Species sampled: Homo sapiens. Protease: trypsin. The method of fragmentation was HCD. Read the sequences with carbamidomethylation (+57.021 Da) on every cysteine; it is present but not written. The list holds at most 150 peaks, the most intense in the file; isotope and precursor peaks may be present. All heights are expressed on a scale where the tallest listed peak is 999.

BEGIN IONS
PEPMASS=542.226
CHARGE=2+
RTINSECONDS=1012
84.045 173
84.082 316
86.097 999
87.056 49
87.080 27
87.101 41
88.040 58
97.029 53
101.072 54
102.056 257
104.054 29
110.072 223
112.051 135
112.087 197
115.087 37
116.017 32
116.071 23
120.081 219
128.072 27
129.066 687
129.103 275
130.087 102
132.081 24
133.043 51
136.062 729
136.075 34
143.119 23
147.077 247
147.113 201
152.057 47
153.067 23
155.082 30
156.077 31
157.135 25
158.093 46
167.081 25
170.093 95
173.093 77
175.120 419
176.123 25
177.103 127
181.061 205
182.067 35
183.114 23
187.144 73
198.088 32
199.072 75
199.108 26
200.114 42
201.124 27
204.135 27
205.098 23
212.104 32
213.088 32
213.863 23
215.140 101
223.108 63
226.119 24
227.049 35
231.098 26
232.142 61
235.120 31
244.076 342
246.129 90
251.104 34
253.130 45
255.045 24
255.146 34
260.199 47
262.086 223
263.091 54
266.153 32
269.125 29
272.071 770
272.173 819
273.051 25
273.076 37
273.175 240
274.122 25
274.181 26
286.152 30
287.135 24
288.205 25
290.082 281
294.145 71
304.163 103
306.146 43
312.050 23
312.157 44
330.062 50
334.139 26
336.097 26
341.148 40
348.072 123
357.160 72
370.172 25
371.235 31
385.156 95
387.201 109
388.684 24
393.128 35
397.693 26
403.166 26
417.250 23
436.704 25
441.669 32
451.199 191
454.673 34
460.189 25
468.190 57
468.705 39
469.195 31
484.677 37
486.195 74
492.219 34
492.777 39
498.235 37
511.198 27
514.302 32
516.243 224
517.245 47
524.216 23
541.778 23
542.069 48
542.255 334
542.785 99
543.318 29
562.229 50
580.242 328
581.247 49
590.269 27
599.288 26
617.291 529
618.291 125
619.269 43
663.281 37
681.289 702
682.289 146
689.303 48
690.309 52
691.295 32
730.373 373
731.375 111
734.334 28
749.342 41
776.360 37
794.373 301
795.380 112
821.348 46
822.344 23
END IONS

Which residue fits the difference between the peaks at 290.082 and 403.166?
The step is 113.084; leucine or isoleucine (L/I) has residue mass 113.084 and matches it.

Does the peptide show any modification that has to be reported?
Yes. What should be reported: oxidation on M6.

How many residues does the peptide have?
Its length is 8 residues.

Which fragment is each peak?
175.12 (y1) | 304.16 (y2) | 451.20 (y3) | 580.24 (y4) | 681.29 (y5) | 341.15 (y5^2) | 794.37 (y6) | 397.69 (y6^2) | 290.08 (b2) | 403.17 (b3) | 158.09 (y1-NH3) | 286.15 (y2-H2O) | 287.14 (y2-NH3) | 387.20 (y3-CH4SO) | 516.24 (y4-CH4SO) | 562.23 (y4-H2O) | 617.29 (y5-CH4SO) | 663.28 (y5-H2O) | 730.37 (y6-CH4SO) | 776.36 (y6-H2O) | 388.68 (y6-H2O^2) | 468.71 (y7-H2O^2) | 272.07 (b2-H2O) | 385.16 (b3-H2O) | 102.06 (a1) | 262.09 (a2) | 84.05 (Imm-E-H2O) | 86.10 (Imm-L/I) | 104.05 (Imm-M) | 112.09 (Imm-R-NH3) | 133.04 (Imm-C(cam)) | 87.10 (Imm-L/I+i) | 176.12 (y1+i) | 263.09 (a2+i) | 273.08 (b2-H2O+i) | 517.25 (y4-CH4SO+i) | 581.25 (y4+i) | 618.29 (y5-CH4SO+i) | 682.29 (y5+i) | 731.38 (y6-CH4SO+i) | 795.38 (y6+i)

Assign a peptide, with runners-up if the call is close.
ECLTEM(ox)ER
Match probability: 0.99

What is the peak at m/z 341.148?
You are looking at y5^2 at m/z 341.148, which corresponds to the last 5 residues (TEMER), charge 2+.

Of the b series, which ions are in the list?
b2 and b3.

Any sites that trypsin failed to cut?
None.

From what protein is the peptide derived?
Glucose-induced degradation protein 8 homolog (GID8, Q9NWU2), residues 138 to 145.